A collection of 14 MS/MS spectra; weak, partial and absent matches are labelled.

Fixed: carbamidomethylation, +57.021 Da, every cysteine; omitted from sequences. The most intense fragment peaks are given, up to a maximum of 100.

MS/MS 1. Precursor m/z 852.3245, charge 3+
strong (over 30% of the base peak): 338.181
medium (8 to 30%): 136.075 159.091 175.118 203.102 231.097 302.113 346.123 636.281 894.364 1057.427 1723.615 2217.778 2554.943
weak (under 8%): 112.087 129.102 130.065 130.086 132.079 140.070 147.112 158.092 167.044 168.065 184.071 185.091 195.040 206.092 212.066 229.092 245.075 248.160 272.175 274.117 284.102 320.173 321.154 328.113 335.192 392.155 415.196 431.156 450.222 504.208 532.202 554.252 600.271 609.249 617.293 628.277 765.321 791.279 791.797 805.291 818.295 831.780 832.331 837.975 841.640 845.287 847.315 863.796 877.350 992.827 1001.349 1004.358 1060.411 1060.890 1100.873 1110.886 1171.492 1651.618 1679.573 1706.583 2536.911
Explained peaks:
338.181  y2
1723.615  b14
136.075  imm(Y)
2217.778  b18
175.118  y1
203.102  internal TT
2554.943  prec
229.092  b2
554.252  y4
321.154  y2-NH3
212.066  b2-NH3
1706.583  b14-NH3
158.092  y1-NH3
392.155  b3
185.091  internal TT-H2O
320.173  y2-H2O
112.087  imm(R-NH3)
Shortlist:
- NNYNTTTYYSQGYDYDTDYR + a calcium ion in place of two protons (+37.947 Da) (site open) [weak, 40%]

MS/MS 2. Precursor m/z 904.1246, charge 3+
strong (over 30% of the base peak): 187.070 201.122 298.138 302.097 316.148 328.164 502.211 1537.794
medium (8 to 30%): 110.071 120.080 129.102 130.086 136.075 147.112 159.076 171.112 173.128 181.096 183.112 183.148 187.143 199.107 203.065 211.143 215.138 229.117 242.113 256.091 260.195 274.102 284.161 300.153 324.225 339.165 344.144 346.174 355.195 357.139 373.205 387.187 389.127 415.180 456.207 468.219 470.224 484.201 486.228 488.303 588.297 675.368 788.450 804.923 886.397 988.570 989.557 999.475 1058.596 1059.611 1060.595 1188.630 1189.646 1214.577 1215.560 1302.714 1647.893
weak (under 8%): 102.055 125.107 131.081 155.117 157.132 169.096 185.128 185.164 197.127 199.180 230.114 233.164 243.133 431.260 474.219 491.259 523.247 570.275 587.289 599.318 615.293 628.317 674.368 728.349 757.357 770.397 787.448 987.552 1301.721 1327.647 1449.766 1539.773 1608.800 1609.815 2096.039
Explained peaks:
1537.794  y13
316.148  b3
201.122  b2
302.097  internal DAD
298.138  b3-H2O
502.211  b5
173.128  a2
389.127  internal SDAD
147.112  y1
484.201  b5-H2O
274.102  internal SDA
415.180  internal DADL
300.153  internal ADL
999.475  y8
1214.577  y10
129.102  y1-H2O
183.112  b2-H2O
344.144  internal DLD
886.397  y7
387.187  b4
804.923  y14²⁺
130.086  y1-NH3
324.225  internal PIL
110.071  imm(H)
256.091  internal SDA-H2O
628.317  y5
474.219  a5
615.293  b6
491.259  y4
1327.647  y11
757.357  y6
102.055  imm(E)
Shortlist:
- LSDADLDVSAIAPILSQLEEHNMVK as its M+2 isotope [strong, 90%]
Monoisotopic mass: 2707.3738 Da

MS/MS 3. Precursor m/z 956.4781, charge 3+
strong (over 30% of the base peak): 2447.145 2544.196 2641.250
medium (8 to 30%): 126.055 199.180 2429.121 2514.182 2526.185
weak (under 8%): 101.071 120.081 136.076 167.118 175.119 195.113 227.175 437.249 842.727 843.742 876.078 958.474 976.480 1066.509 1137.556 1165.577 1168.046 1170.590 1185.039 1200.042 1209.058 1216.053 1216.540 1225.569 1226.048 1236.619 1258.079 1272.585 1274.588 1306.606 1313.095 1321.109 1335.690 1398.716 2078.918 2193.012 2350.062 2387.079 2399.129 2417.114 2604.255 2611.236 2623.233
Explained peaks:
2544.196  y24
2641.250  y25
2447.145  y23
199.180  a2
2429.121  y23-H2O
2526.185  y24-H2O
2623.233  y25-H2O
175.119  y1
2078.918  y19
195.113  internal PP
2350.062  y22
227.175  b2
167.118  internal PP-CO
136.076  imm(Y)
101.071  imm(Q)
1321.109  y25²⁺
437.249  y3
1272.585  y24²⁺
120.081  imm(F)
Shortlist:
- LIPPPSALFGFSHLYGGVPGGQAEYVR and a calcium ion in place of two protons (+37.947 Da), position not fixed by the fragments [weak, 40%]

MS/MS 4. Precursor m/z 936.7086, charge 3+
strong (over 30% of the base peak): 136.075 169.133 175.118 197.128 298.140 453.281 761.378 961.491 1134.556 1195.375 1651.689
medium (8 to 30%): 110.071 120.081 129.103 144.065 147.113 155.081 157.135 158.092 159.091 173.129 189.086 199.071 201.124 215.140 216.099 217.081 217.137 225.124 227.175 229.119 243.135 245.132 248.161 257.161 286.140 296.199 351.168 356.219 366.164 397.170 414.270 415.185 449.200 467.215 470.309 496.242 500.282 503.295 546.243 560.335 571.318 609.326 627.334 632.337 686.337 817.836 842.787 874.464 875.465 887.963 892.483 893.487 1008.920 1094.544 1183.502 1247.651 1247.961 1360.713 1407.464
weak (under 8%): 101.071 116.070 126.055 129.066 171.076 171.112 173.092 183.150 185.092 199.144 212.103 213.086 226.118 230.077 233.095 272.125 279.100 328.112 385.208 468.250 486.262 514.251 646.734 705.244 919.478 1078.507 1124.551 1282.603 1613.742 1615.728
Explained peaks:
175.118  y1
136.075  imm(Y)
961.491  y8
761.378  y6
298.140  b3-H2O
1195.375  b10
217.081  b2
189.086  a2
199.071  b2-H2O
1407.464  b12
632.337  y5
257.161  y2-NH3
874.464  y7
503.295  y4
546.243  b5
158.092  y1-NH3
1008.920  y16²⁺
486.262  y4-NH3
101.071  imm(Q)
1124.551  y9
1613.742  y13
Shortlist:
- DTVETMDSYDPDYNYSIEEQTVR, carrying a calcium ion in place of two protons (+37.947 Da) at an undetermined site [strong, 90%]

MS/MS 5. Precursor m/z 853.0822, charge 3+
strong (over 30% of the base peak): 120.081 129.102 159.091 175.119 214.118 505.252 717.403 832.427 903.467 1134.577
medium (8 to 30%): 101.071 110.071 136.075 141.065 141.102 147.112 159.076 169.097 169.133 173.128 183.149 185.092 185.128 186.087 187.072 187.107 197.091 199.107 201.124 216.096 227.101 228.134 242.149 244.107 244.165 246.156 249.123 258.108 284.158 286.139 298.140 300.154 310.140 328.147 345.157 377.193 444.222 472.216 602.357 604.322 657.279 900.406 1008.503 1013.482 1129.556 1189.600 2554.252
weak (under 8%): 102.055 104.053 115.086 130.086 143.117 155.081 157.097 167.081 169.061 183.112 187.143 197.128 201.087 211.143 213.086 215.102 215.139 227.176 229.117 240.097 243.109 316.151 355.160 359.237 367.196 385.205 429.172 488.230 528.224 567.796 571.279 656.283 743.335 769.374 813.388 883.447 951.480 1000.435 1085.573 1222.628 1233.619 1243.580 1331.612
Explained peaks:
214.118  b2
832.427  y7
903.467  y8
505.252  y4
717.403  y6
175.119  y1
604.322  y5
377.193  y3
197.091  b2-NH3
345.157  b3
246.156  y2
328.147  internal PET
300.154  internal LAD
310.140  internal PET-H2O
101.071  imm(Q)
656.283  internal PETAEQ
528.224  internal PETAE
1331.612  y12
104.053  imm(M)
429.172  internal ADNQ
488.230  y4-NH3
1243.580  y11-NH3
743.335  b7
1000.435  b9
102.055  imm(E)
Shortlist:
- VNMPETAEQLLADNQADLVQMAR [very strong, 99%]
Monoisotopic mass: 2556.2312 Da | Mass error: -2.5 ppm

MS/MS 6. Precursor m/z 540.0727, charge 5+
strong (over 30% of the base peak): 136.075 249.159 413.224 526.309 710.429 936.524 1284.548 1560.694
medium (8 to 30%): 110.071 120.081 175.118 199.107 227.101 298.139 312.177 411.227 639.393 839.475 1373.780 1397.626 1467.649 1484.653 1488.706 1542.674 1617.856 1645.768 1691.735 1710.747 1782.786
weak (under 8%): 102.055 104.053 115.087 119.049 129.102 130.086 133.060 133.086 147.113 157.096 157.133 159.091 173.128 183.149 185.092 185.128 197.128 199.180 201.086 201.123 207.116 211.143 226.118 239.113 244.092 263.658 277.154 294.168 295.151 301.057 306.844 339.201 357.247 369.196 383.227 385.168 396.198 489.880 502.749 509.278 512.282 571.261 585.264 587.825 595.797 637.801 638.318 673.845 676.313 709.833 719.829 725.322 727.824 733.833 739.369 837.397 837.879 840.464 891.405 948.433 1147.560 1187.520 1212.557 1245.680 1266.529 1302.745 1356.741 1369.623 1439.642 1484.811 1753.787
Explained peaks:
1560.694  b13
136.075  imm(Y)
936.524  y8
526.309  y4
249.159  a2
413.224  y3
710.429  y6
175.118  y1
227.101  internal PE
298.139  internal PEA
199.107  internal PE-CO
639.393  y5
312.177  y2
110.071  imm(H)
1542.674  b13-H2O
839.475  y7
277.154  b2
157.133  internal AI-CO
226.118  internal PQ
837.397  b14²⁺
207.116  y3²⁺
201.123  internal LS
157.096  internal SP-CO
263.658  y4²⁺
185.092  internal SP
102.055  imm(E)
339.201  internal LPQ
512.282  y9²⁺
244.092  internal EN
185.128  internal AI
239.113  internal TH
295.151  y2-NH3
183.149  internal LP-CO
509.278  y4-NH3
396.198  y3-NH3
294.168  y2-H2O
173.128  internal LS-CO
211.143  internal LP
201.086  internal EA
637.801  b10²⁺
Shortlist:
- YLPQLLEHIENGDLSPEAIITHR plus a calcium ion in place of two protons (+37.947 Da), site not determined [strong, 90%]

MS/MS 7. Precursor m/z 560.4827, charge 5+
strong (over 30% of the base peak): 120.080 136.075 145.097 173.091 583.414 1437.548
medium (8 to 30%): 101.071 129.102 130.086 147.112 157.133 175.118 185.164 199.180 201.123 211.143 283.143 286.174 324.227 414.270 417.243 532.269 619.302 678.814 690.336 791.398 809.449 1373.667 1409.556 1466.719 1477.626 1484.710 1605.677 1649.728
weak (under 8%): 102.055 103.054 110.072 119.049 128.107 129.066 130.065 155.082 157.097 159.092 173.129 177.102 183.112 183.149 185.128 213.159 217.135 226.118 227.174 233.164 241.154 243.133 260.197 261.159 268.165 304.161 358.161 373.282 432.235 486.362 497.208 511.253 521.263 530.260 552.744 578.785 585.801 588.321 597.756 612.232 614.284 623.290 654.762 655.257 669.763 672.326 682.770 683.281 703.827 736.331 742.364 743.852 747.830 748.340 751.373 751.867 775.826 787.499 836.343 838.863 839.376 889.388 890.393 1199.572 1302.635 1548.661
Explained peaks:
136.075  imm(Y)
120.080  imm(F)
145.097  a2
583.414  y5
173.091  b2
129.102  y1-H2O
1484.710  y13-NH3
1373.667  y12
101.071  imm(Q)
1649.728  b14
147.112  y1
324.227  internal PLL
211.143  internal PL
286.174  b3
157.133  internal AI-CO
130.086  y1-NH3
199.180  internal IL-CO
1302.635  y11
373.282  y3
787.499  y7
183.149  internal PL-CO
260.197  y2
110.072  imm(H)
511.253  b9²⁺
102.055  imm(E)
486.362  y4
185.128  internal AI
751.373  y13²⁺
155.082  b2-H2O
742.364  y13-H2O²⁺
227.174  internal IL
268.165  b3-H2O
889.388  b15²⁺
Shortlist:
- TAILNQHENYLQADQAYGFPLLIK with a calcium ion in place of two protons (+37.947 Da) (unlocalised) [strong, 90%]

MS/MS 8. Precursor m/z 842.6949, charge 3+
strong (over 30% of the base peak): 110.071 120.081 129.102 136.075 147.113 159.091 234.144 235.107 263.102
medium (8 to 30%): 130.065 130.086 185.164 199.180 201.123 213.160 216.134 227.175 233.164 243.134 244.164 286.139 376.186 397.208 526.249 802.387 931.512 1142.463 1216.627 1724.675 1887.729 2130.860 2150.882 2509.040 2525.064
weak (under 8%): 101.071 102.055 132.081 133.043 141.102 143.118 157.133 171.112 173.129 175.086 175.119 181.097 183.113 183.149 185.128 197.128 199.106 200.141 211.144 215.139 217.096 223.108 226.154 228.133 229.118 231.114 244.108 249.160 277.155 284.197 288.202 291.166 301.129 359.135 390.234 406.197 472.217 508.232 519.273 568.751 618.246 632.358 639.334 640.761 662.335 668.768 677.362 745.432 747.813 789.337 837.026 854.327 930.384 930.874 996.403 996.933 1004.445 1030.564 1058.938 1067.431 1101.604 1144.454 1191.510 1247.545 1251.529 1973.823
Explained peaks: no assignments
Shortlist: no confident match

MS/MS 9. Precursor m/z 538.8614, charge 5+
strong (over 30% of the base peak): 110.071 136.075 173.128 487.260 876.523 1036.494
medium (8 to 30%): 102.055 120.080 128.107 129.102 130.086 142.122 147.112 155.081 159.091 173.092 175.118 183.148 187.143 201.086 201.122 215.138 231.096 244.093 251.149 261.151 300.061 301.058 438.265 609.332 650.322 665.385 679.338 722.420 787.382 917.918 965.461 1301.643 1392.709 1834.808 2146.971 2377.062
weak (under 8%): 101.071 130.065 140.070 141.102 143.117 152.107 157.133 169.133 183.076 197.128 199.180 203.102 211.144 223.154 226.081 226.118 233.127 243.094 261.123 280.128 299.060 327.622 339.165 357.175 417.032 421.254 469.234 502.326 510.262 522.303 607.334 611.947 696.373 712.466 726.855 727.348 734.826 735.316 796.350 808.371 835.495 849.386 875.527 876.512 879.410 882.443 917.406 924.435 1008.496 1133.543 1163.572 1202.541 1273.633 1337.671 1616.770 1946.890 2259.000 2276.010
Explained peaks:
173.128  a2
110.071  imm(H)
487.260  y4
136.075  imm(Y)
787.382  y6
120.080  imm(F)
201.122  b2
2146.971  y17
650.322  y5
102.055  imm(E)
175.118  y1
2377.062  y19
924.435  y7
1202.541  y9
734.826  y11²⁺
917.406  y14²⁺
2259.000  y18-NH3
2276.010  y18
611.947  y14³⁺
101.071  imm(Q)
1946.890  y15
Shortlist:
- SILTEAEIHDIHEFMHHYPQSR [very strong, 99%]
Monoisotopic mass: 2689.2707 Da | Mass error: -0.0 ppm | Termini: one end was not made by the enzyme

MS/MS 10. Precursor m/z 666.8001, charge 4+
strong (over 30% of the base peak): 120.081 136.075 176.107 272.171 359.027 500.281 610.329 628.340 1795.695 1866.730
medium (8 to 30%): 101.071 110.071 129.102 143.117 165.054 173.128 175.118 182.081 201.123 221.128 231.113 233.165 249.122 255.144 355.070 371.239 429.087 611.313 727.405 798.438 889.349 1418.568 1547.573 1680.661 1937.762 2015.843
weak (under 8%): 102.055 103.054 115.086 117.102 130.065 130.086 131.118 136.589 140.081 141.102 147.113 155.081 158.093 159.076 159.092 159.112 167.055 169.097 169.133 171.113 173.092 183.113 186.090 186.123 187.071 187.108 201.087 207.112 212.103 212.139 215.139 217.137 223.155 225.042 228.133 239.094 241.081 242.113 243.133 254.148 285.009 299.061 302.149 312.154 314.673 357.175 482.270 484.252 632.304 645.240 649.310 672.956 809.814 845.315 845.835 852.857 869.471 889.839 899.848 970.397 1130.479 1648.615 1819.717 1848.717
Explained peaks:
120.081  imm(F)
628.340  y5
1795.695  b16
500.281  y4
272.171  y2
1866.730  b17
136.075  imm(Y)
610.329  y5-H2O
611.313  y5-NH3
371.239  y3
221.128  a2
255.144  y2-NH3
727.405  y6
175.118  y1
231.113  b2-H2O
1680.661  b15
1937.762  b18
249.122  b2
173.128  internal SI-CO
2015.843  y18
1418.568  b13
798.438  y7
101.071  imm(Q)
143.117  internal AV-CO
201.123  internal SI
228.133  internal VQ
173.092  internal TA
302.149  b3-H2O
102.055  imm(E)
1819.717  y16
357.175  internal VQE
482.270  y4-H2O
312.154  internal PVD
171.113  internal AV
215.139  internal IE-CO
314.673  y5²⁺
1848.717  b17-H2O
159.076  internal AS
158.093  y1-NH3
869.471  y8
155.081  internal TA-H2O
183.113  internal SI-H2O
187.071  internal DA
243.133  internal IE
136.589  y2²⁺
852.857  y15²⁺
186.123  y3²⁺
649.310  b6
Shortlist:
- FTASIEPVDAYGEFDDAAVQEVPR with a calcium ion in place of two protons (+37.947 Da); the site is not settled [strong, 90%]

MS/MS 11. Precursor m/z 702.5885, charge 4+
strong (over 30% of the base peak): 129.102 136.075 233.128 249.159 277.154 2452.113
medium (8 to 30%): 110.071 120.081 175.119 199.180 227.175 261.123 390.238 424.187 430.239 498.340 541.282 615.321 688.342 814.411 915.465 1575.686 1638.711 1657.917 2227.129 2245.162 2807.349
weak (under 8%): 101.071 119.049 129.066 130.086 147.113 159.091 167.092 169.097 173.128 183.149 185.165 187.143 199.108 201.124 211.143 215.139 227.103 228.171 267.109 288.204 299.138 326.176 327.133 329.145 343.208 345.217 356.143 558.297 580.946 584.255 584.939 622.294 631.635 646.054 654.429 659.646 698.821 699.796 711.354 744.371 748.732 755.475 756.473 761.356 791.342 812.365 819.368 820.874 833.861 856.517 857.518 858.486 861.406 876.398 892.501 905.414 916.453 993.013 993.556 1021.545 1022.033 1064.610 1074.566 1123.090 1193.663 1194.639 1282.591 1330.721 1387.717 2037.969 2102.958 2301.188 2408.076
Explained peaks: no assignments
Shortlist: unknown

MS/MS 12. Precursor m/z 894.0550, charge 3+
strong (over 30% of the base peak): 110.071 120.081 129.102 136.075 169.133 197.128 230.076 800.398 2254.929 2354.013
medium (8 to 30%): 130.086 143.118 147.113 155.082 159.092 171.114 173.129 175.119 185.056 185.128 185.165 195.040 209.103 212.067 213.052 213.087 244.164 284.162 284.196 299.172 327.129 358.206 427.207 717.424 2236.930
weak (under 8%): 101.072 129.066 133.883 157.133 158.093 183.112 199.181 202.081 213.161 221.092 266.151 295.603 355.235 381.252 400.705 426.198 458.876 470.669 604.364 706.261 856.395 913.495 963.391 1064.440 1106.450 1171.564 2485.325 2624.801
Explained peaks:
2254.929  y18
230.076  b2
129.102  y1-H2O
110.071  imm(H)
2354.013  y19
2236.930  y18-H2O
159.092  imm(W)
327.129  b3
147.113  y1
130.086  y1-NH3
284.162  internal PVS
212.067  b2-H2O
213.052  b2-NH3
856.395  b8
963.391  y15²⁺
266.151  internal PVS-H2O
426.198  b4
101.072  imm(Q)
202.081  a2
Shortlist:
- DNPVSLETCIEDVWQHELENSK and a calcium ion in place of two protons (+37.947 Da), position not fixed by the fragments [weak, 40%]

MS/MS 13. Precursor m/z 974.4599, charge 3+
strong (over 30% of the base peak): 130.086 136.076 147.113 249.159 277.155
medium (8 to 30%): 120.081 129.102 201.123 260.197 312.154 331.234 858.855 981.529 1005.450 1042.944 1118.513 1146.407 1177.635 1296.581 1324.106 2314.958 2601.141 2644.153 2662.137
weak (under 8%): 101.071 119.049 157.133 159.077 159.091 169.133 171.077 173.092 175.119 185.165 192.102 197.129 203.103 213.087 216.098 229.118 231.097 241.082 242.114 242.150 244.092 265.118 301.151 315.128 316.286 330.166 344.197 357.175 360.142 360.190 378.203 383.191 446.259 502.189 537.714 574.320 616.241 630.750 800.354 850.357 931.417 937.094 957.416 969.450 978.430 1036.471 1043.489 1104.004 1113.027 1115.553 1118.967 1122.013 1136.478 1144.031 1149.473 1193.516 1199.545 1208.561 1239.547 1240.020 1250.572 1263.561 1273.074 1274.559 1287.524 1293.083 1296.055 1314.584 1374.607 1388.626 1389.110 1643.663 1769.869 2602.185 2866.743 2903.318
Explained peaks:
136.076  imm(Y)
249.159  a2
147.113  y1
277.155  b2
130.086  y1-NH3
1146.407  b9
129.102  y1-H2O
120.081  imm(F)
2644.153  b23-H2O
201.123  internal DL-CO
331.234  y3
260.197  y2
197.129  internal PV
229.118  internal DL
574.320  y5
101.071  imm(Q)
360.190  b3-H2O
265.118  internal YT
169.133  internal PV-CO
159.091  imm(W)
242.150  internal IQ
1643.663  b14
216.098  internal NT
344.197  internal PVF
244.092  internal QD
446.259  y4
378.203  b3
315.128  internal QDA
357.175  internal IQD
Shortlist:
- IYTEEGNWDLVGNNTPVFFIQDAIK with a calcium ion in place of two protons (+37.947 Da); the site is not settled [weak, 40%]

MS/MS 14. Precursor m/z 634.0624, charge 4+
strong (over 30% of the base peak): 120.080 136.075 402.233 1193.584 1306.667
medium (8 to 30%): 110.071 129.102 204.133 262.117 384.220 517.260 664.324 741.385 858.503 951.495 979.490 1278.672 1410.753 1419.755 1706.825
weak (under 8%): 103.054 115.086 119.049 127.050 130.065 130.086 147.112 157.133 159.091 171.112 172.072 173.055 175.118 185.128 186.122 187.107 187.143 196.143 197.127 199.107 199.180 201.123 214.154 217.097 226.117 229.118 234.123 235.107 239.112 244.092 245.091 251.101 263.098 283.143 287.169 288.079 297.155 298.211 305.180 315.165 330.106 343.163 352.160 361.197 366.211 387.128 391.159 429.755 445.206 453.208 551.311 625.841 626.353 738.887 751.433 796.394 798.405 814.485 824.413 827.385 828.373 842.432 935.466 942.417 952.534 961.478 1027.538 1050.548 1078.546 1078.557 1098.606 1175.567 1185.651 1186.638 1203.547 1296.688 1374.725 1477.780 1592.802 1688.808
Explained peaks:
1193.584  b10
136.075  imm(Y)
402.233  y4
120.080  imm(F)
1306.667  b11
664.324  y6
979.490  b8
1706.825  b15
741.385  b6
110.071  imm(H)
517.260  y5
1278.672  a11
384.220  y4-H2O
204.133  y2
1419.755  b12
951.495  a8
129.102  y1-H2O
842.432  b7
305.180  y3
1078.557  b9
147.112  y1
1175.567  b10-H2O
1688.808  b15-H2O
961.478  b8-H2O
827.385  y7
171.112  internal LG
173.055  internal GN[+0.9840]
130.086  y1-NH3
738.887  b13²⁺
453.208  internal DTHV
199.107  internal PT
186.122  y2-H2O
244.092  internal QD
626.353  b5
201.123  internal DI-CO
288.079  internal GN[+0.9840]D
942.417  y8
287.169  y3-H2O
239.112  internal TH
229.118  internal DI
352.160  internal HVD
187.107  y2-NH3
Shortlist:
- LRDIQDTHVDLLGN[+0.9840]DYFDPTGK [moderate, 80%]
- LRDIQDTHVDLLGNDYFDPTGK as its M+1 isotope [very weak, 20%]
A deamidated peptide is hard to tell from a heavier isotope of the unmodified one.

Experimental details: The sample was digested using trypsin. Data acquired on Q Exactive. Processing: isotope clusters collapsed and converted to charge 1; other peaks left as measured.